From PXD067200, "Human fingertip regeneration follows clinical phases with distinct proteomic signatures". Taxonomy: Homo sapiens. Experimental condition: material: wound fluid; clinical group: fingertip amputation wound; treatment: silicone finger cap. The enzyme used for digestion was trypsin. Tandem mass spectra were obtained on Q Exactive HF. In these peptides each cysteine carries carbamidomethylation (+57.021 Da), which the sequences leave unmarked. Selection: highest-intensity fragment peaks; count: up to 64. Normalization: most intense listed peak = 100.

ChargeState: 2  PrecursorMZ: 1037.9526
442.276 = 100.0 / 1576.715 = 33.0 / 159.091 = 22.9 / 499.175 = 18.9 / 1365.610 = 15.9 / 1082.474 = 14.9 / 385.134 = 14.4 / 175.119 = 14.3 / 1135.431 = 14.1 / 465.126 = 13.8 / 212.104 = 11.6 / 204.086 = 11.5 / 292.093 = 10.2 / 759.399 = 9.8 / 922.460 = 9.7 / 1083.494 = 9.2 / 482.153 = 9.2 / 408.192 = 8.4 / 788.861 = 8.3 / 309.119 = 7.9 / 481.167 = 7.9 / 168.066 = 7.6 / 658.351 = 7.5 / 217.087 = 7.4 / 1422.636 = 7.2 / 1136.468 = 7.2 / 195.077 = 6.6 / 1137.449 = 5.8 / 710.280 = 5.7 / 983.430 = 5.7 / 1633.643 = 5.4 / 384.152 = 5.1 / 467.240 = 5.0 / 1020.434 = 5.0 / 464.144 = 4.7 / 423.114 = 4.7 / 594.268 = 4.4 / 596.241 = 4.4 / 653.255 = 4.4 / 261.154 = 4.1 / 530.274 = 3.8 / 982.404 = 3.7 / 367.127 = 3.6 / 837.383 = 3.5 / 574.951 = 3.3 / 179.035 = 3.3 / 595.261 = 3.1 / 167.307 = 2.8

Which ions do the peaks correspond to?
175.12  y1
442.28  y4
658.35  y6
759.40  y7
922.46  y8
1082.47  y9
1365.61  y11
1422.64  y12
1576.72  y14
788.86  y14++
212.10  b2
384.15  b4
499.18  b5
596.24  b6
653.26  b7
710.28  b8
1633.64  b15
837.38  y15-H2O++
195.08  b2-NH3
309.12  b3-H2O
367.13  b4-NH3
481.17  b5-H2O
482.15  b5-NH3
1135.43  b11-H2O
385.13  PDGD internal
159.09  imm(W)

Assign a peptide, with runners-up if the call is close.
1. NPDGDPGGPWCYTTDPAVR 99%